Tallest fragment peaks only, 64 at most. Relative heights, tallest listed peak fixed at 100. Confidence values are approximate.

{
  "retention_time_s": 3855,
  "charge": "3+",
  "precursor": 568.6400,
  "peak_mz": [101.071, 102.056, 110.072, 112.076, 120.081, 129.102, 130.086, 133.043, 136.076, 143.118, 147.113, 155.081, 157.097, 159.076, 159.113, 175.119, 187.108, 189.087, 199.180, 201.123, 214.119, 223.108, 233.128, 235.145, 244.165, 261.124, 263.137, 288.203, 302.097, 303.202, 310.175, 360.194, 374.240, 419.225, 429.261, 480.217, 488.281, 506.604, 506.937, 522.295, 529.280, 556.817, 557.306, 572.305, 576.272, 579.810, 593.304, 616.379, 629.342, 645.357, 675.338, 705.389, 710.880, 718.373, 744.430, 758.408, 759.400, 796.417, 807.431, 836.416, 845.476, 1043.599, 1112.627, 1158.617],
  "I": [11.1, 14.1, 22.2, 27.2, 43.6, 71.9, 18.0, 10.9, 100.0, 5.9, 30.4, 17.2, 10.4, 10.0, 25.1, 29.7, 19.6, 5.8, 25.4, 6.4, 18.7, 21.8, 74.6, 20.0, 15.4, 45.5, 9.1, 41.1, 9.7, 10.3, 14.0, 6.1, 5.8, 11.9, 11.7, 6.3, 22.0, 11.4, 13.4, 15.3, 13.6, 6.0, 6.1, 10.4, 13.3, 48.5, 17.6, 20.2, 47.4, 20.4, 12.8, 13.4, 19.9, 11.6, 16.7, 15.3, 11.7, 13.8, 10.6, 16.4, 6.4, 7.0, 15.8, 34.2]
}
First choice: VSPYVN(deam)GEIQKAEIR
Confidence: very likely
PTMs: deamidation on N6 | Molecular formula: C75H122N20O25 | Calculated mass: 1702.8890 Da | Bond coverage: 11 of 14 | Source protein: Interferon-induced 35 kDa protein (IFI35, P80217) | Taxon: Homo sapiens | Neutral mass: 1702.898 Da | Order taken from the database: V1-S2, G7-E8, A12-E13
Peak identities:
101.07 immonium Q
102.06 immonium E
136.08 immonium Y
159.11 a2
175.12 y1
187.11 b2
288.20 y2
302.10 internal-N(deam)GE
360.19 internal-PYV
429.26 y7²⁺
488.28 y4
506.60 y13³⁺
506.94 y13³⁺ 13C
522.30 y9²⁺
579.81 y10²⁺
616.38 y5
629.34 y11²⁺
710.88 y12²⁺
744.43 y6
759.40 y13²⁺
1158.62 y10

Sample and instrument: Origin (species): Homo sapiens. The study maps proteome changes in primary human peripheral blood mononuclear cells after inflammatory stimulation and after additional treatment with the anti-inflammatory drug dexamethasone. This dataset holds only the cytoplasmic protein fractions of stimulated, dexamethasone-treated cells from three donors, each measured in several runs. Sample details: material: peripheral blood mononuclear cells; treatment: inflammatory stimulation plus dexamethasone; extract: cytoplasmic proteins. Digestion enzyme: trypsin. The method of fragmentation was HCD.